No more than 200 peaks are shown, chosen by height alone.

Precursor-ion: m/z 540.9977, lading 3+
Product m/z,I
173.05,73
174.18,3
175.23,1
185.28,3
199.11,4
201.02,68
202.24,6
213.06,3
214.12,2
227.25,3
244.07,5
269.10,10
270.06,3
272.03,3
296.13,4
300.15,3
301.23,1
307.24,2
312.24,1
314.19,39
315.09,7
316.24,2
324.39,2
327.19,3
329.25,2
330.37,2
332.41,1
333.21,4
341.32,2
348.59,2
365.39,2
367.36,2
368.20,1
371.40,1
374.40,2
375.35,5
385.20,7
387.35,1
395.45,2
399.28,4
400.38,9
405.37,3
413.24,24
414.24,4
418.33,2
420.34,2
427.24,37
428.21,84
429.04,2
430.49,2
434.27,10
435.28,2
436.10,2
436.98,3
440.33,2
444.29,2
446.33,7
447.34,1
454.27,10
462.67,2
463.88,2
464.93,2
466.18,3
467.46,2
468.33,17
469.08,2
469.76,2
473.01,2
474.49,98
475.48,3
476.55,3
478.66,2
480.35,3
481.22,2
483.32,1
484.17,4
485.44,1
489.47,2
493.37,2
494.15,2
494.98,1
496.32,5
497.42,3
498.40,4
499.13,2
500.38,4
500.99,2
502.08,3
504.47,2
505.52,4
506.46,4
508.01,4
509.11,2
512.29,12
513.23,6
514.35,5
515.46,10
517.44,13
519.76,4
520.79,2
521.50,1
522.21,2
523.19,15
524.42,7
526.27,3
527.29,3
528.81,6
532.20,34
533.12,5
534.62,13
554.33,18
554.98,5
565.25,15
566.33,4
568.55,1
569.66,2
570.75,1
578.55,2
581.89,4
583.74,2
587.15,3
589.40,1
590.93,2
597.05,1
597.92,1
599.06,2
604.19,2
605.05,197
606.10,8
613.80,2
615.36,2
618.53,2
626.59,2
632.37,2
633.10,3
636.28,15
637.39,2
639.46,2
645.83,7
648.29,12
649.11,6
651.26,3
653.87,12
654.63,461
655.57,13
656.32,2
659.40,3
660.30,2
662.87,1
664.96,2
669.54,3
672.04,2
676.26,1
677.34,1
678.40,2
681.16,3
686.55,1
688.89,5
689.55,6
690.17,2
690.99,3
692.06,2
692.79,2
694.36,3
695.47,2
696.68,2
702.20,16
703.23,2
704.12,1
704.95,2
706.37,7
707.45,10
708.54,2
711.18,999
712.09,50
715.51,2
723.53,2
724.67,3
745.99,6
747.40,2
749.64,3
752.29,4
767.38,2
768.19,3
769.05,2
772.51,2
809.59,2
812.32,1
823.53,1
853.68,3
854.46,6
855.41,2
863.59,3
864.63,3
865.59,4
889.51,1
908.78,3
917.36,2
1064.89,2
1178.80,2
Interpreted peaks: 173.05 -> a2; 201.02 -> b2; 314.19 -> b3; 413.24 -> b4; 414.24 -> b4 isotope; 474.49 -> y12+++; 605.05 -> y10++; 654.63 -> y11++; 711.18 -> y12++
Candidate peptides:
- SLLVTPWEKPLIPK (highly likely)
Modified residues: none
Monoisotopic mass: 1619.9651 Da
Source protein: Ribosome-recycling factor (frr, A0A1E7YJT3)
Residues: 65-78
Taxon: Acidithiobacillus caldus
Observed mass: 1619.971 Da

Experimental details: Sample origin: Acidithiobacillus caldus. Sample conditions: strain: DSM 8584; genome: GCF_000175575.2; setting: axenic continuous culture, 38 °C; medium: Mackintosh basal salt medium with 5 mM potassium tetrathionate, pH 2.0. Enzyme used for proteolysis: trypsin. The instrument in this experiment was LTQ Orbitrap Elite; ions were fragmented by CID. Fragments were measured at unit resolution, so match them within 0.5 m/z.